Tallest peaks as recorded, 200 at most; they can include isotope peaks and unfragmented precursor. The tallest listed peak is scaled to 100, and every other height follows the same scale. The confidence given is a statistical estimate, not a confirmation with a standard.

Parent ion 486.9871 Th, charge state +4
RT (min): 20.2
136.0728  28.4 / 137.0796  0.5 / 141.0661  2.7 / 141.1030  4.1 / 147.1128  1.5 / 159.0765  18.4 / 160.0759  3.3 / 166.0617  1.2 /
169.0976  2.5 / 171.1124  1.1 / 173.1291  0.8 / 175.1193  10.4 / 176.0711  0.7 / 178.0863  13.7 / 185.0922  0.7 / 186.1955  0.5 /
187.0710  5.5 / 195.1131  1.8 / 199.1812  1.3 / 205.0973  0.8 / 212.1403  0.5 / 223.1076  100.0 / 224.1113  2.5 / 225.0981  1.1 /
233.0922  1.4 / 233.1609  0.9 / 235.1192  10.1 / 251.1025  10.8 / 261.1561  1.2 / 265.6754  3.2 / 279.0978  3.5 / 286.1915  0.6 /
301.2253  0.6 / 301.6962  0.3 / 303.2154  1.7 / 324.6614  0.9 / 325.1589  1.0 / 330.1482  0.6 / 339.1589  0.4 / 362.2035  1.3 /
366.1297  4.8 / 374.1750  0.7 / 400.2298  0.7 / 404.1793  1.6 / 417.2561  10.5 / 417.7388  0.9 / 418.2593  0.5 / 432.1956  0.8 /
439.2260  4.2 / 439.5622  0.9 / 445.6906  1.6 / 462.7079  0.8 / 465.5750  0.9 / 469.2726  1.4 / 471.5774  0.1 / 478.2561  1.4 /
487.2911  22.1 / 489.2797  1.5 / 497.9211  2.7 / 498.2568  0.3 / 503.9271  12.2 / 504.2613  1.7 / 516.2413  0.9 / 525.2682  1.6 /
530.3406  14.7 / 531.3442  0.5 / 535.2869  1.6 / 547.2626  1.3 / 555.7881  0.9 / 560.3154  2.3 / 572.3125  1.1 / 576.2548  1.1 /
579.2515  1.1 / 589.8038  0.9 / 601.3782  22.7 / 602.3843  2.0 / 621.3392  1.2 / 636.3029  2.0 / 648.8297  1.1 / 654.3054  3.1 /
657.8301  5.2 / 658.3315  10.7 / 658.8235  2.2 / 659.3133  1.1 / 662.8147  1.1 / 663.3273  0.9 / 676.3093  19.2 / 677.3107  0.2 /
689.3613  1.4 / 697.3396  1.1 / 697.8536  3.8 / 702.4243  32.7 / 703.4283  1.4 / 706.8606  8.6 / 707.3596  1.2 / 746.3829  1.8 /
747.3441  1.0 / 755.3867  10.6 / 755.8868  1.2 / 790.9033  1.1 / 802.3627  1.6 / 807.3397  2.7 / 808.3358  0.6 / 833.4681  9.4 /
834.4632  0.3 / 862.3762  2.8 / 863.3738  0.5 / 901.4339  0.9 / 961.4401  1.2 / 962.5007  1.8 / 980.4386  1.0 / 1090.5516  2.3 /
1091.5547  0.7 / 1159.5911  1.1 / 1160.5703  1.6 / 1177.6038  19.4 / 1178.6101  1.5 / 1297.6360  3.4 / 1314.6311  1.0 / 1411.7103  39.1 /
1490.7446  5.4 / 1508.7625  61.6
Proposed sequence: SYDAPPHSQEMTALNKR (very high)
Chemical formula: C82H129N25O28S
Theoretical neutral mass: 1943.9160 Da
Intensity explained: 74%
Backbone bonds with an ion: 14 of 16
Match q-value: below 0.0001
From protein: TMEM205-like domain-containing protein (SMACR_00165, A0A8S8ZCK9)
Protein positions: 137-153
Organism: Sordaria macrospora
Assignments: y1 +R (175.12), y2 +K (303.22), y3 +N (417.26), y4 +L (530.34), y4++ (265.68), y5 +A (601.38), y6 +T (702.42), y7 +M (833.47), y8 +E (962.50), y10 +SQ (1177.60), y11++ +H (657.83), y12 +P (1411.71), y13 +P (1508.76), b2 +SY (251.10), b3 +D (366.13), y2-NH3 (286.19), y3-NH3 (400.23), y10-H2O (1159.59), y10-NH3 (1160.57), y11-NH3 (1297.64), y11-H2O++ (648.83), y12-NH3++ (697.85), y13-H2O (1490.74), b2-H2O (233.09), a2 (223.11), internal AP-CO (141.10), internal DA-CO (159.08), internal AP (169.10), internal DA (187.07), internal PP (195.11), internal HS (225.10), internal PH (235.12), internal YD (279.10), internal PPHSQ (547.26), internal PHSQE (579.25), internal PPHSQE (676.31), imm(Y) (136.07), a2 13C (224.11), y3 13C (418.26), y4 13C (531.34), y5 13C (602.38), internal PPHSQE 13C (677.31), y6 13C (703.43), y10 13C (1178.61)

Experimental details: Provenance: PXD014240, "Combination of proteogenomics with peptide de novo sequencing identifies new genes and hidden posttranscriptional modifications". This sample is of Sordaria macrospora origin. The digestion used trypsin.